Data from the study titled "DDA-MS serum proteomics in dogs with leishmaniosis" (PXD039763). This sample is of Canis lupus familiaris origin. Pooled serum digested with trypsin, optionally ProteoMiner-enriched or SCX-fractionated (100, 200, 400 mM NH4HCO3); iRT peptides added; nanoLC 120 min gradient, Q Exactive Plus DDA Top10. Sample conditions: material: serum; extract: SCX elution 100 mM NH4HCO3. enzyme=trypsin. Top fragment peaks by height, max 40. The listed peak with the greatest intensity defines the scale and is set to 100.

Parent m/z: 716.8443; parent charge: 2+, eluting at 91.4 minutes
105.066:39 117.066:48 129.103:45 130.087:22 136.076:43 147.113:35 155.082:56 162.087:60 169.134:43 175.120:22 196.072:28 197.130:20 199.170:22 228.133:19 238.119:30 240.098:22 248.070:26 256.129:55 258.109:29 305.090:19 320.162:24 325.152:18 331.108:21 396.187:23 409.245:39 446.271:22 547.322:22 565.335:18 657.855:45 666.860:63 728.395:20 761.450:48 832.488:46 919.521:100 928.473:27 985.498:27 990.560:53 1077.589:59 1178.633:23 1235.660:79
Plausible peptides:
- SC(cam)TVAE(cam)YGVYVK (confidence 70%)
Peak assignments: 129.103 (y1-H2O); 130.087 (y1-NH3); 136.076 (Y immonium); 147.113 (y1); 248.070 (b2); 331.108 (b3-H2O); 409.245 (y3); 565.335 (y5); 728.395 (y6); 985.498 (y8)